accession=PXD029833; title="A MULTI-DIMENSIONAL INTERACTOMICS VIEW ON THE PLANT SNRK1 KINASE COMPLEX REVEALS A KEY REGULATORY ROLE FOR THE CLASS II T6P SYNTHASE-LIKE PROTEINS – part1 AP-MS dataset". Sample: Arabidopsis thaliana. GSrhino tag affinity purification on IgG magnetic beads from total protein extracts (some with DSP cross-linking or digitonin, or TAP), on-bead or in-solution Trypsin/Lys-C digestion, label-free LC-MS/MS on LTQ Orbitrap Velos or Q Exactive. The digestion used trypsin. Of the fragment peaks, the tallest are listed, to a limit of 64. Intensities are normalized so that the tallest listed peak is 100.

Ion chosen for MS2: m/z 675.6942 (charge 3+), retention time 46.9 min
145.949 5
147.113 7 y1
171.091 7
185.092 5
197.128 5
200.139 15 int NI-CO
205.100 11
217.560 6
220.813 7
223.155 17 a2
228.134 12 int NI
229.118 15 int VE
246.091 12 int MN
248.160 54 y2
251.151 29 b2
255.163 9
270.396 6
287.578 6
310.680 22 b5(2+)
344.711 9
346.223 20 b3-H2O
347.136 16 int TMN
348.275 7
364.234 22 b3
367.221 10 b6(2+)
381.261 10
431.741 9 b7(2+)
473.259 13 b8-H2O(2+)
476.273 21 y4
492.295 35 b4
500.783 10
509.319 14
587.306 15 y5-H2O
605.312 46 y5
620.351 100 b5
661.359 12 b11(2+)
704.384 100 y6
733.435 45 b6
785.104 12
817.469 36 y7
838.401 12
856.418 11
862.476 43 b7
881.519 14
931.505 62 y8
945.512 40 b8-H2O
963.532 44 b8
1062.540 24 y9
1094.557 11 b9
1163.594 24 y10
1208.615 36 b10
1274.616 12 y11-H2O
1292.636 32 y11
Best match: HILQQLETMNIVELDTK, secure
Chemical formula: C88H149N23O29S
Explained intensity: 86%
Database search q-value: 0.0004